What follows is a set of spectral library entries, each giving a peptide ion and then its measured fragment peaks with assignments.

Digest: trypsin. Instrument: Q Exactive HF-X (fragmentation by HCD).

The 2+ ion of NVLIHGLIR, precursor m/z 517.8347
110.073:10 = H immonium
120.082:7
129.104:10
130.067:5
136.078:36
141.104:6
142.125:18
143.047:6
147.115:6
169.099:8
171.115:5
173.131:4
175.121:39 = y1
183.152:14
185.167:15
186.126:67 = a2
187.147:43
197.131:8
199.183:6
211.147:7
213.164:6
214.121:52 = b2
215.142:24
237.126:14
245.132:4
255.148:26
265.122:13
272.175:11
274.122:19
293.117:14
298.191:28 = y5(2+)
302.119:5
304.166:6
327.207:29 = b3
354.733:8 = y6(2+)
360.194:5
360.709:6
409.225:5
411.277:19 = y7(2+)
417.250:17
458.314:27 = y4
460.745:7
465.803:5
500.282:8
505.767:9
507.250:5
530.336:42
595.375:56 = y5
641.371:5
659.381:43
708.461:42 = y6
710.346:8
713.358:11
720.413:16
745.427:8
812.429:7
821.546:48 = y7
822.436:100
834.457:5
905.488:5
913.474:4
921.485:7
923.494:61
933.476:8
Confidence: confident, 99%

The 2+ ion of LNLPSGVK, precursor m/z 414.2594
101.073:3
120.082:11
129.104:35 = y1-H2O
130.088:12 = y1-NH3
136.077:42
147.115:29 = y1
154.100:9
155.083:13
157.136:2
169.136:29
172.111:6
182.095:14
183.079:4
183.115:6
186.126:9
187.111:4 = y4-NH3(2+)
197.131:32
200.109:2
200.142:18 = a2
201.127:2
204.137:39
211.111:6 = b2-NH3
218.153:100
228.137:24 = b2
242.117:2 = internal PSG
249.163:6
268.169:45
277.159:3
283.148:4
286.179:9 = y3-NH3
295.180:10
296.161:3
296.203:3
298.144:2
300.953:2
303.207:2 = y3
313.191:5
317.222:14
327.207:4
331.237:3
341.186:4 = internal PSGV
351.207:36
364.226:2
390.240:5 = y4
396.266:7
397.215:2
404.726:27
430.250:5
430.309:3
431.242:3
458.245:11
468.248:3
487.293:27 = y5
514.273:24
577.321:2
582.362:2
600.380:14 = y6
605.314:2
627.357:10
662.340:2
680.355:2
697.394:7 = y7-NH3
714.425:11 = y7
727.443:8
Confidence: probable, 90%
Competing matches: LNLPSVGK (unlikely, 10%)

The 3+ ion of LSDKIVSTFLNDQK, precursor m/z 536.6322
100.077:12
104.055:17
120.082:100 = F immonium
127.088:6
129.104:26 = y1-H2O
130.088:9 = y1-NH3
136.077:46
145.099:20
147.046:13
147.115:17 = y1
160.081:31
173.094:16
173.131:16 = a2
175.122:12
185.167:6
187.146:8
191.120:5
201.126:12 = b2
205.103:25
215.088:20
221.132:11
229.132:8
233.098:19
233.168:9
240.136:5
258.148:20 = y2-NH3
261.163:10
263.106:6
275.175:9 = y2
276.159:12
283.147:14
304.163:5
328.172:11
390.205:6 = y3
444.252:8 = b4
451.233:16
457.258:21
487.220:6 = y4-NH3
504.248:20 = y4
528.297:11
557.344:5 = b5
566.263:22
617.331:21 = y5
634.413:11
675.365:19
708.320:12
729.328:55
749.441:11
750.442:19
762.377:17
764.400:11 = y6
821.408:16
842.414:59
844.487:5 = b8
872.440:8
891.438:14
896.508:6
897.512:15
898.514:26
934.493:6
943.462:31
952.487:6 = y8
953.459:6
1051.561:5 = y9
Confidence: confident, 99%

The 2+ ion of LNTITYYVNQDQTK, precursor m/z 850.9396
122.505:5
129.104:4 = y1-H2O
143.120:4
147.115:5 = y1
173.131:15
187.147:6
200.142:4 = a2
201.126:17
215.142:5
216.101:4
228.137:22 = b2
243.137:6
244.169:5
248.163:4 = y2
258.148:3
272.163:10
302.174:5
311.175:25 = b3-H2O
315.172:4
329.186:30 = b3
333.181:4
341.186:14
346.214:4
355.202:4
359.197:14 = y3-NH3
373.212:6
376.224:4 = y3
396.264:5
401.208:15
406.205:6
412.231:4
424.261:7 = b4-H2O
430.235:3 = internal NTIT
444.287:8
447.263:10
454.272:10
472.283:6
484.245:4
491.249:7 = y4
551.789:17
560.349:4
573.333:4
583.316:12
601.325:6
609.331:5
619.314:4 = y5
656.315:7
691.390:5
733.356:17 = y6
832.427:16 = y7
877.455:10
956.469:3
995.491:26 = y8
1005.518:6
1084.561:3
1102.570:100
1158.558:20 = y9
1213.605:10
1231.614:24
1259.605:36 = y10
1372.689:5 = y11
1401.725:6
1473.740:4 = y12
1502.770:5
Confidence: confident, 99%

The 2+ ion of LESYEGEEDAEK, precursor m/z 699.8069
100.706:2
102.057:9 = E immonium
128.493:4
129.104:5 = y1-H2O
130.088:2 = y1-NH3
136.077:12 = Y immonium
147.115:8 = y1
187.074:2 = internal EG
197.131:4
199.074:4 = internal ES-H2O
215.142:100 = a2
217.085:5 = internal ES
223.111:27 = internal SY-CO
243.137:85 = b2
251.106:14 = internal SY
258.147:3 = y2-H2O
265.121:2 = internal YE-CO
276.159:5 = y2
293.117:6 = internal YE
298.107:2
300.937:4
312.159:13 = b3-H2O
316.127:3
330.170:23 = b3
344.129:2
347.196:11 = y3
362.139:6 = internal ESY-H2O
380.150:7 = internal ESY
417.186:2
431.147:2 = internal GEED
447.229:7
462.225:10 = y4
465.242:5 = a4
475.225:3 = b4-H2O
491.185:2
493.234:2 = b4
502.187:2
509.192:3 = internal ESYE
535.225:2 = y9(2+)
542.182:2
548.206:2
569.742:4 = y10-H2O(2+)
591.271:13 = y5
594.288:2
604.268:2 = b5-H2O
613.218:2
631.230:3
648.258:2
661.313:2
681.804:2
682.343:2
690.801:5 = parent-H2O(2+)
720.312:5 = y6
777.335:64 = y7
881.328:2
888.370:13 = y8-H2O
906.380:46 = y8
992.359:2
1010.372:2
1069.445:24 = y9
1138.465:5 = y10-H2O
1156.479:100 = y10
1267.504:5 = y11-H2O
1285.524:11 = y11
Confidence: confident, 99%